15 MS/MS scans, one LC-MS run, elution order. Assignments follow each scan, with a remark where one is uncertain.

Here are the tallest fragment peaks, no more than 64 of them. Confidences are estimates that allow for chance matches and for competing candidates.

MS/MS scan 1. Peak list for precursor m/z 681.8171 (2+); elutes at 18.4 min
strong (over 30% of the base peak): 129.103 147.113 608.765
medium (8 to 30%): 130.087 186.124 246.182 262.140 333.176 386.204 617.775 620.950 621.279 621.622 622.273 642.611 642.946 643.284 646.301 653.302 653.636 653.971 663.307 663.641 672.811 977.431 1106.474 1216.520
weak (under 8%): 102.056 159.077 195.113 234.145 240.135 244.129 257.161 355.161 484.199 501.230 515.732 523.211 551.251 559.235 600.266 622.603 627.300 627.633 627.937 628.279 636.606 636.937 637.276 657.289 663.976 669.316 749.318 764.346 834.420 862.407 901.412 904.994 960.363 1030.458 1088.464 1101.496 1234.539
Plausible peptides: unidentified
Neutral mass: 1361.620 Da

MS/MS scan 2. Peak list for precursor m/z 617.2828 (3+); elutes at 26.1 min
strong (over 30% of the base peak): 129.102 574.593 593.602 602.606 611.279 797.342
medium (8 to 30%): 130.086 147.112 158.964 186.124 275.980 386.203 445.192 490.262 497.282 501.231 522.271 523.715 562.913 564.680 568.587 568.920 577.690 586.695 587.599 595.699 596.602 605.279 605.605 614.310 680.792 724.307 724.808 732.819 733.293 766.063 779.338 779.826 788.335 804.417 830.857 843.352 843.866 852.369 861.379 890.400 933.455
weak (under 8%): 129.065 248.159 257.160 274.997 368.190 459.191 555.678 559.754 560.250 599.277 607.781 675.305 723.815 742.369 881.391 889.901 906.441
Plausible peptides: no reliable match
Neutral mass: 1848.827 Da

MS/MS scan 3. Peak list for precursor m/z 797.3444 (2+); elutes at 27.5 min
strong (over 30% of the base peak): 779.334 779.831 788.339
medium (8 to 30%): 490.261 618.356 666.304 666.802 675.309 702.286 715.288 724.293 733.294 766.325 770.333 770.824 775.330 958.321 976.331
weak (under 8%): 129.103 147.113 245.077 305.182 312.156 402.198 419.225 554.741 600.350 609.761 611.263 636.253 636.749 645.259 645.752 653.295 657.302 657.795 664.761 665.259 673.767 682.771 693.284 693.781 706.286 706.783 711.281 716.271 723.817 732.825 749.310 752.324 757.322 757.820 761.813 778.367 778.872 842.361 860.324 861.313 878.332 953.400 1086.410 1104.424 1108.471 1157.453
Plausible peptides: not identified
Neutral mass: 1592.674 Da

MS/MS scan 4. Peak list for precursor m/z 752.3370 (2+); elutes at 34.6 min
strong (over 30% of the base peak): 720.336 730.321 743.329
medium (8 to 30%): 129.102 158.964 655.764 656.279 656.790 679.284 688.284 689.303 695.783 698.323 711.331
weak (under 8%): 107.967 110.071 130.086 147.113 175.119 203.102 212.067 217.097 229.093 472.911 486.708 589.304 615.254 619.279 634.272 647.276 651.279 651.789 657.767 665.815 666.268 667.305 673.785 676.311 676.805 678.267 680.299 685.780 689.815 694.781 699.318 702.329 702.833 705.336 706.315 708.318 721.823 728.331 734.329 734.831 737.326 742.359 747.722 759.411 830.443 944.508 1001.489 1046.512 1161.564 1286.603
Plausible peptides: unidentified
Neutral mass: 1502.659 Da

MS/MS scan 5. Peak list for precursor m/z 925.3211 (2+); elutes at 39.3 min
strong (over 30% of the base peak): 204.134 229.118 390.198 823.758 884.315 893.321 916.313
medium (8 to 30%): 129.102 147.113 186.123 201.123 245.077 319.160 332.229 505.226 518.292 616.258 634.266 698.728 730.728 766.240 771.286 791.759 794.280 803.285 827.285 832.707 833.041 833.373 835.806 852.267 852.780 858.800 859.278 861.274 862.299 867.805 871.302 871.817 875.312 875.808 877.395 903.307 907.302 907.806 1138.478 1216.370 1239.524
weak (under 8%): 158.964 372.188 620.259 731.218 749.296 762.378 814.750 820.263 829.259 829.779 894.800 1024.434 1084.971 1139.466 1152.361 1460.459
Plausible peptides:
  DEGQAEATNM(+15.99)DEDADGK plus a calcium ion in place of two protons (+37.947 Da), site not determined [90%]
Neutral mass: 1848.628 Da
Fragment annotation: {"prec-CH4SO++": 893.321, "prec-H2O++": 916.313, "y2+": 204.134, "y4+": 390.198, "y1-H2O+": 129.102, "y16++": 867.805, "y6+": 634.266, "y5+": 505.226, "y15++": 803.285, "y3+": 319.160, "y16-H2O++": 858.800, "y16-CH4SO++": 835.806, "y1+": 147.113, "b11+": 1216.370, "y2-H2O+": 186.123, "y6-H2O+": 616.258, "b2+": 245.077, "y15-H2O++": 794.280, "y15-CH4SO++": 771.286, "b13+": 1460.459, "y7+": 749.296, "y4-H2O+": 372.188}

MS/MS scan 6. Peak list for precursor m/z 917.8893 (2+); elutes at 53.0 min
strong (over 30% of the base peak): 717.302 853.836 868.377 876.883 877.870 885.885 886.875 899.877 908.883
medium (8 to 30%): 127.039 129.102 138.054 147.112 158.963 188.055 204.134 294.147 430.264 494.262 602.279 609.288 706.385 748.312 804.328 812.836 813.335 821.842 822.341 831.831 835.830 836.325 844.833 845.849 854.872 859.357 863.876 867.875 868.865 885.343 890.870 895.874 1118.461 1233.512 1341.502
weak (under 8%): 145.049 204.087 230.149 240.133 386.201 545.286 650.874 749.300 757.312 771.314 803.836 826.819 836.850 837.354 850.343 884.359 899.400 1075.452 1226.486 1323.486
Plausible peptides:
  KEQTDDGVSVEDTVM(+15.99)K with a calcium ion in place of two protons (+37.947 Da) (unlocalised) [90%]
Neutral mass: 1833.764 Da
Fragment annotation: {"prec-H2O++": 908.883, "prec-CH4SO++": 885.885, "y15++": 853.836, "b6+": 717.302, "b5+": 602.279, "b15++": 844.833, "y4+": 494.262, "y1-H2O+": 129.102, "y10+": 1118.461, "y2+": 294.147, "y15-CH4SO++ 13C": 822.341, "b15-NH3++": 836.325, "b12+": 1341.502, "y4-CH4SO+": 430.264, "y1+": 147.112, "y15-CH4SO++": 821.842, "b15-H2O++": 835.830, "y5+": 609.288, "a2+": 230.149, "b14++": 771.314, "b3+": 386.201, "b12-H2O+": 1323.486, "b2-H2O+": 240.133, "b11+": 1226.486}

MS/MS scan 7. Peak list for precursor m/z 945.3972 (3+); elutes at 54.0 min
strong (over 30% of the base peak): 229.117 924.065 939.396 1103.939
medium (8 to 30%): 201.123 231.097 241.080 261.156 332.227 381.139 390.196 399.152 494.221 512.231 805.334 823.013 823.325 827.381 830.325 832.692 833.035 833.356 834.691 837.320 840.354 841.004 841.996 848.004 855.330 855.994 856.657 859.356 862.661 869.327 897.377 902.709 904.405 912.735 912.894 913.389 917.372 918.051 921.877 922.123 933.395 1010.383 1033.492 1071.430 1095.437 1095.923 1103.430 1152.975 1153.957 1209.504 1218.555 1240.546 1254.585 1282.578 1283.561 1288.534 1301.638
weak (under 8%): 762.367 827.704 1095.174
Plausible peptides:
  EEGTLVDEDKGTDM(+15.99)DEKVENGDENK and a sodium ion in place of a proton (+21.982 Da), position not fixed by the fragments [40%]
Neutral mass: 2833.170 Da
Fragment annotation: {"prec-H2O+++": 939.396, "prec-CH4SO+++": 924.065, "y19++ 13C": 1103.939, "y2+": 261.156, "y20++": 1152.975, "b4-H2O+": 399.152, "y7+": 805.334, "y16++ 13C": 913.389, "b5-H2O+": 512.231, "y8+": 904.405, "y19++": 1103.430, "b15++": 837.320, "y3+": 390.196, "y23++": 1288.534, "a2+": 231.097, "y22+++": 840.354, "y16++": 912.894, "b9+": 1010.383, "y21++": 1209.504, "b2-H2O+": 241.080, "b19-NH3++": 1071.430}

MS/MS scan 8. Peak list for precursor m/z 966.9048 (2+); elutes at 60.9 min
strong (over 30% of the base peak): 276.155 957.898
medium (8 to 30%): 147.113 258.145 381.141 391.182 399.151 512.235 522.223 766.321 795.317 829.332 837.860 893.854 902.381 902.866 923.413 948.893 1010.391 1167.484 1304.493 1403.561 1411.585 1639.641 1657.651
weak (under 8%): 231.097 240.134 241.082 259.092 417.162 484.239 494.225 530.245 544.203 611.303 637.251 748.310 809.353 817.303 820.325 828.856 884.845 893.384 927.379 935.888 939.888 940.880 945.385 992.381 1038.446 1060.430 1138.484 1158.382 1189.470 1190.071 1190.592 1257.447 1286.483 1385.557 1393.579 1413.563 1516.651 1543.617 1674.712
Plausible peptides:
  EEGTLVDEDKGTDMDEK with a sodium ion in place of a proton (+21.982 Da) (unlocalised) [90%]
Neutral mass: 1931.795 Da
Fragment annotation: {"prec-H2O++": 957.898, "y2+": 276.155, "y4+": 522.223, "y8+": 923.413, "y2-H2O+": 258.145, "b9+": 1010.391, "y15++": 837.860, "b15+": 1657.651, "y11+": 1304.493, "b7+": 766.321, "b15++": 829.332, "b13+": 1411.585, "b16++": 893.854, "b4-H2O+": 399.151, "y12+": 1403.561, "y3+": 391.182, "y7+": 795.317, "b5-H2O+": 512.235, "y1+": 147.113, "y10+": 1167.484, "b15-H2O+": 1639.641, "y16++": 902.381, "b15-H2O++": 820.325, "b9-H2O+": 992.381, "y13+": 1516.651, "b10+": 1138.484, "b2-H2O+": 241.082, "b4+": 417.162, "y5+": 637.251, "b6-H2O+": 611.303, "b13-H2O+": 1393.579, "b2+": 259.092, "b16-H2O++": 884.845, "a2+": 231.097, "y9+": 1038.446, "y11-H2O+": 1286.483, "b5+": 530.245, "y16-H2O++": 893.384, "y15-H2O++": 828.856, "b7-H2O+": 748.310, "y15+": 1674.712, "y12-H2O+": 1385.557, "y14++": 809.353}

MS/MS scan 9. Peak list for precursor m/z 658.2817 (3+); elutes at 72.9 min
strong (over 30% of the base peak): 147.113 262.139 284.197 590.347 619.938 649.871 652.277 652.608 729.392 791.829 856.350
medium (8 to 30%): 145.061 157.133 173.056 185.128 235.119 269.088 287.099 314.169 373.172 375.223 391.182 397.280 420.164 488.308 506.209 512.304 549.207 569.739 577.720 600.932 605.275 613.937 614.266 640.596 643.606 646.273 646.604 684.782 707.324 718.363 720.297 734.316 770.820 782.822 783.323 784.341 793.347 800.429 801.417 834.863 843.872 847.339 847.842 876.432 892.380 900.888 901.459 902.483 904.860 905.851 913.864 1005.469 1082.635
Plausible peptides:
  DGNTGDIKEEGTLVDEDK and a calcium ion in place of two protons (+37.947 Da), position not fixed by the fragments [90%]
Neutral mass: 1971.823 Da
Fragment annotation: {"y2+": 262.139, "prec-NH3+++": 652.608, "prec-H2O+++": 652.277, "y1+": 147.113, "b15++": 791.829, "b16++": 856.350, "y17+++": 619.938, "y3-H2O+": 373.172, "y15++": 843.872, "y14++": 793.347, "b17++": 913.864, "y3+": 391.182, "b14++": 734.316, "y4+": 506.209, "y5+": 605.275, "y8+": 876.432, "b8++": 420.164, "y15-H2O++": 834.863, "b2+": 173.056, "y14-H2O++": 784.341, "b3+": 287.099, "b15-NH3++": 783.323, "b10++": 549.207, "b16-NH3++": 847.842, "a2+": 145.061, "y6+": 718.363, "b15-H2O++": 782.822, "y16-NH3++": 892.380, "b17-H2O++": 904.860, "y16++": 900.888, "b16-H2O++": 847.339, "b11++": 577.720, "b13++": 684.782, "y16+++": 600.932, "b3-H2O+": 269.088, "y9+": 1005.469}

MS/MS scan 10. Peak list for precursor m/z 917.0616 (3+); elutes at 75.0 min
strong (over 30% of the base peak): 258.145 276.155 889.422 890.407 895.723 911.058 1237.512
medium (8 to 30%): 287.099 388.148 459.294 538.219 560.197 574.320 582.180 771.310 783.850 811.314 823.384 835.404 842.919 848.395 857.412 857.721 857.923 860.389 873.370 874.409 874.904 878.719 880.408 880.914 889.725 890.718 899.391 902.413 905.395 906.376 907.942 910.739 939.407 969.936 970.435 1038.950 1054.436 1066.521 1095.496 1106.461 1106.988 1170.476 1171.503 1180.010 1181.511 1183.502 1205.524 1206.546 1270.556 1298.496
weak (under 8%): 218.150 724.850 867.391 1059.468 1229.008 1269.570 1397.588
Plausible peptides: unassigned
Neutral mass: 2748.163 Da

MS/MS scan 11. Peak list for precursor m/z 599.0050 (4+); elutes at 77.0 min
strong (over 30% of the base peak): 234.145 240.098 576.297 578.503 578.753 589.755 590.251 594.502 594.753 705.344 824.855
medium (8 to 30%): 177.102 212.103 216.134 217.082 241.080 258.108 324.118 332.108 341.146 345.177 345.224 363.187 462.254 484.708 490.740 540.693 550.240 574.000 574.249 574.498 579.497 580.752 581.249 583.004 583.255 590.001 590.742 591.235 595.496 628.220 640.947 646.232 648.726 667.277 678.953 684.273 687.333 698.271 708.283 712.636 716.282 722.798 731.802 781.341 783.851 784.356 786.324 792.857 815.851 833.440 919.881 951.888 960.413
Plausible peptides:
  EQTDDGVSVEDTVM(+15.99)KENVESK with a calcium ion in place of two protons (+37.947 Da) (unlocalised) [90%]
Neutral mass: 2391.991 Da
Fragment annotation: {"prec-NH3++++": 594.753, "y2+": 234.145, "prec-H2O++++": 594.502, "b2-H2O+": 240.098, "y14++": 824.855, "y5+": 576.297, "y6+": 705.344, "y14-CH4SO++": 792.857, "b3-H2O+": 341.146, "y7+": 833.440, "y14-H2O++": 815.851, "prec-CH4SO++++ 13C": 583.255, "b6+": 646.232, "y2-H2O+": 216.134, "y12++": 731.802, "int(TD)": 217.082, "y3+": 363.187, "y3-H2O+": 345.177, "b6-H2O+": 628.220, "b2+": 258.108, "y13++": 781.341, "y4+": 462.254, "prec-CH4SO++++": 583.004, "y18+++": 678.953, "y12-H2O++": 722.798, "y19+++": 712.636, "y6-H2O+": 687.333, "int(TDD)": 332.108, "y11++": 667.277, "b2-NH3+": 241.080, "y14+++": 550.240, "y17++": 960.413, "y8++": 490.740}

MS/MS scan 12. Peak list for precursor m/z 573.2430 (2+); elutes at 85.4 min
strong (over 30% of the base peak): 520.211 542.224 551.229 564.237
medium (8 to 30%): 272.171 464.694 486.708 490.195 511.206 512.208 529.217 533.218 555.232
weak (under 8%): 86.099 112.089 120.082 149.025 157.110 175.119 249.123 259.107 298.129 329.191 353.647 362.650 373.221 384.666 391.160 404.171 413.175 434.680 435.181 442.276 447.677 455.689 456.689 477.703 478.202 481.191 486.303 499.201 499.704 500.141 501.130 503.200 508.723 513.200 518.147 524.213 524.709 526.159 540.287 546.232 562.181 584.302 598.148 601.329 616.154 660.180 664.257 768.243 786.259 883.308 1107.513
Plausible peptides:
  EFTEDLTPR + a calcium ion in place of two protons (+37.947 Da) (site open) [75%]
Neutral mass: 1144.471 Da
Fragment annotation: {"prec-H2O++": 564.237, "y2+": 272.171, "a2+": 249.123, "y4+": 486.303, "y8++": 508.723, "y1+": 175.119, "y5-NH3+": 584.302, "y7++": 435.181, "y5+": 601.329, "imm. L/I": 86.099, "y6++": 384.666, "y3+": 373.221, "b5+": 660.180, "imm. F": 120.082, "b2-H2O+": 259.107}

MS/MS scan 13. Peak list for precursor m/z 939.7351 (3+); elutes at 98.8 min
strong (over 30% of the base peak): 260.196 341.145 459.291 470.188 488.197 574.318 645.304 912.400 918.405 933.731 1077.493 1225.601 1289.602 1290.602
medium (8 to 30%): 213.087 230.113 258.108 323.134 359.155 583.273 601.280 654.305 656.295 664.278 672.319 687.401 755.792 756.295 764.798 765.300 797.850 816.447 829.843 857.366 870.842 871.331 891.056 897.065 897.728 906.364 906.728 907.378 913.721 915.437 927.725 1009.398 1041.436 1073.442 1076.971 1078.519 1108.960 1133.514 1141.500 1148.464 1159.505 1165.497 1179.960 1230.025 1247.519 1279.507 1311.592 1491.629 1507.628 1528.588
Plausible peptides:
  ETQELAKDEDMAEPDNM(+15.99)EIDAQIK with a potassium ion in place of a proton (+37.956 Da) (unlocalised) [90%]
Neutral mass: 2816.183 Da
Fragment annotation: {"prec-CH4SO+++": 918.405, "y4+": 459.291, "prec-H2O+++": 933.731, "y11+ 13C": 1290.602, "y11++": 645.304, "y11+": 1289.602, "b4-H2O+": 470.188, "y2+": 260.196, "b3-H2O+": 341.145, "b4+": 488.197, "y5+": 574.318, "y11-CH4SO+": 1225.601, "int(QE)": 258.108, "b10+": 1159.505, "y19++": 1108.960, "b5-H2O+": 583.273, "b2-H2O+": 213.087, "y14++": 829.843, "y18++": 1073.442, "y6+": 687.401, "b13++ 13C": 765.300, "b6+": 672.319, "b22++": 1279.507, "y20++": 1165.497, "b3+": 359.155, "b20++": 1179.960, "b13++": 764.798, "b5+": 601.280, "b6-H2O+": 654.305, "b8+": 915.437, "y17++": 1009.398, "b13+": 1528.588, "y18-CH4SO++": 1041.436, "b10-H2O+": 1141.500, "y7+": 816.447, "b15++": 870.842, "y21++": 1230.025, "b13-NH3++": 756.295, "int(TQ)": 230.113, "b13-H2O++": 755.792}

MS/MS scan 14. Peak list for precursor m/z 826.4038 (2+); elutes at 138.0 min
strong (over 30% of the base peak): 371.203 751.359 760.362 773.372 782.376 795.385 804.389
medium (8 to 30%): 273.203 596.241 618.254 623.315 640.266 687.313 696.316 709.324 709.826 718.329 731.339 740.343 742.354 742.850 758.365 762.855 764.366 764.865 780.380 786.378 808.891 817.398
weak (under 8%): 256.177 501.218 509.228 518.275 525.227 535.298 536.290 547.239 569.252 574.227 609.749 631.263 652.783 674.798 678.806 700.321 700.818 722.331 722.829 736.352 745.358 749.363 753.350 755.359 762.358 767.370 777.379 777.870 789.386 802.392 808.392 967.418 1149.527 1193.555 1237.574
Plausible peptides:
  RVDFSTATFTDILK with a calcium ion in place of two protons (+37.947 Da) (unlocalised) [40%]
Neutral mass: 1650.793 Da
Fragment annotation: {"b3+": 371.203, "b7-NH3+": 760.362, "prec-H2O++": 817.398, "b11++": 640.266, "b13++": 753.350, "b4+": 518.275, "y4-NH3+": 509.228, "b11-H2O++": 631.263, "b2+": 256.177}

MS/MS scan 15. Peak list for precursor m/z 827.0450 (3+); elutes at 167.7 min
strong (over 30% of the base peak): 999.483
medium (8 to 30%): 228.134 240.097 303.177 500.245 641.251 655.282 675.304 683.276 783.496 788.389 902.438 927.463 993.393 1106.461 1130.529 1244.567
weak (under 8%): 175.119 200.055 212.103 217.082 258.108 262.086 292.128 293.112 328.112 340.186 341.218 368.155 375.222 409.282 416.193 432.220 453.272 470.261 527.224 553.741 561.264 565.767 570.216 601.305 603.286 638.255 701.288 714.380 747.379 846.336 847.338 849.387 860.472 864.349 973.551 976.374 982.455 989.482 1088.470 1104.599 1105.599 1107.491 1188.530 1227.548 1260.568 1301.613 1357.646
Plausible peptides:
  EQQN(-17.03)AFYEILNM(+15.99)PNLNEEQR [70%]
Neutral mass: 2478.113 Da
Fragment annotation: {"y8+": 999.483, "y2+": 303.177, "y8++": 500.245, "b8+": 993.393, "y5+": 675.304, "b2-H2O+": 240.097, "int(LN)": 228.134, "y6+": 788.389, "b6-H2O+": 683.276, "y7+": 902.438, "int(YE)": 293.112, "int(PN)": 212.103, "int(EILN)": 470.261, "y8-NH3+": 982.455, "b6+": 701.288, "y1+": 175.119, "y4+": 561.264, "b8-NH3+": 976.374, "int(ILN)": 341.218, "b2+": 258.108, "b9-H2O+": 1088.470, "y3+": 432.220, "b7+": 864.349, "b3-H2O+": 368.155, "b7-H2O+": 846.336, "y10+": 1260.568, "int(NM(+15.99))": 262.086}

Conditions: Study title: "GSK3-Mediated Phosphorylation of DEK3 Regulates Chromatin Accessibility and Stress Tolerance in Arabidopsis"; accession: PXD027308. Organism: Arabidopsis thaliana. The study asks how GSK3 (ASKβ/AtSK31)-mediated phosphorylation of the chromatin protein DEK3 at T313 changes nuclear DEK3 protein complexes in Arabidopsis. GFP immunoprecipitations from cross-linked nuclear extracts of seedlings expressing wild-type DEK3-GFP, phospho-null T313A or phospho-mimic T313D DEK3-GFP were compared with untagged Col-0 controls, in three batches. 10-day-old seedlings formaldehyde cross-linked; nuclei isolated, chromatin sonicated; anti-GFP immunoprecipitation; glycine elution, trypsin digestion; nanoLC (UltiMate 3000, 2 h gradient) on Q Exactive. Conditions of this sample: material: seedling nuclei; time: 10 days old; genotype: DEK3-GFP wild type; treatment: GFP immunoprecipitation; extract: anti-GFP pull-down of cross-linked nuclear extract. Proteolysis: trypsin. Fragmentation: HCD; instrument: Q Exactive.